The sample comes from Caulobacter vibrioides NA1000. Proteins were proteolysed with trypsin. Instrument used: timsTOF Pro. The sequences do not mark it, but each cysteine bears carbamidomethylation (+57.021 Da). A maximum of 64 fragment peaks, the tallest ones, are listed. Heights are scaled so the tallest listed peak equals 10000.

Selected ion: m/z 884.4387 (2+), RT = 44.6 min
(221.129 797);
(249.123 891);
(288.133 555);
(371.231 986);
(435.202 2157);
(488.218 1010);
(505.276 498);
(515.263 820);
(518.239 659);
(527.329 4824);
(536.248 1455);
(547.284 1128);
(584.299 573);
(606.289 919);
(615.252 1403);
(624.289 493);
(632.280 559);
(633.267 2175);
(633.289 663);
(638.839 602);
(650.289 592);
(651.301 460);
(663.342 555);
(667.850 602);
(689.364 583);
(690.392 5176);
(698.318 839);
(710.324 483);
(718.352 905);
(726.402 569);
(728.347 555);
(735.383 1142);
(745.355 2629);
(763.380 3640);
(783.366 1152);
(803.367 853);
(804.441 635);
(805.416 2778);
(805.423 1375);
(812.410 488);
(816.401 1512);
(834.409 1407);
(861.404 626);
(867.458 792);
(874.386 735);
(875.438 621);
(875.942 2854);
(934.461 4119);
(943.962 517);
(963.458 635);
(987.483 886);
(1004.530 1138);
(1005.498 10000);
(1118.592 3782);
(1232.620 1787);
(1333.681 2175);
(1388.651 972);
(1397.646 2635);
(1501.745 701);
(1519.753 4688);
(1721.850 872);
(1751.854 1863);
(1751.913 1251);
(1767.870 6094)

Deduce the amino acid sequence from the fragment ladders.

For precursor m/z 884.4387 and charge 2+: neutral mass 1766.863 Da.

With water plus a proton (19.018) as the starting point, the y ladder from the C-terminus reads:
y(n) 371.231: +352.213 = residues not identified by this step
y(n) 527.329: +156.098 = R
y(n) 690.392: +163.063 = Y
y(n) 805.423: +115.031 = D
y(n) 934.461: +129.038 = E
y(n) 1005.498: +71.037 = A
y(n) 1118.592: +113.094 = L/I
y(n) 1232.620: +114.028 = N
y(n) 1333.681: +101.061 = T
y(n) 1519.753: +186.072 = W
End of the y ladder to MH+: 248.12 = tentatively F + T, order unknown

b series, read from the N-terminus, beginning at a proton (1.007):
b2 249.123: +248.116 = tentatively F + T, order unknown
b3 435.202: +186.079 = W
b4 536.248: +101.046 = T
b5 650.289: +114.041 = N
b6 763.380: +113.091 = L/I
b7 834.409: +71.029 = A
b8 963.458: +129.049 = E
b(n) 1397.646: +434.188 = residues not identified by this step
MH+ - H2O - last b ion: 352.21 = residues not identified by this step

The steps fix <gap 248.116>WTNLAEDYR<gap 352.213>, where a mass stands for residues that they leave open. L stands for leucine or isoleucine, which have the same mass.

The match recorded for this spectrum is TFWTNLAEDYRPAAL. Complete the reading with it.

- TF: calculated 248.116, observed 248.116
- PAAL: calculated 352.211, observed 352.213
Total: 1766.863 Da calculated, 1766.863 Da from the precursor.

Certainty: very high
Assigned peaks: 221.129: a(2), 249.123: b(2), 288.133: internal-WT, 371.231: y(4), 435.202: b(3), 515.263: internal-WTNL, 518.239: b(4)-H2O, 527.329: y(5), 536.248: b(4), 632.280: b(5)-H2O, 633.267: b(5)-NH3, 650.289: b(5), 690.392: y(6), 735.383: a(6), 745.355: b(6)-H2O, 763.380: b(6), 783.366: b(13)(2+), 805.423: y(7), 816.401: b(7)-H2O, 834.409: b(7), 875.438: precursor-H2O(2+), 934.461: y(8), 963.458: b(8), 987.483: y(9)-H2O, 1005.498: y(9), 1118.592: y(10), 1232.620: y(11), 1333.681: y(12), 1397.646: b(11), 1501.745: y(13)-H2O, 1519.753: y(13), 1767.870: precursor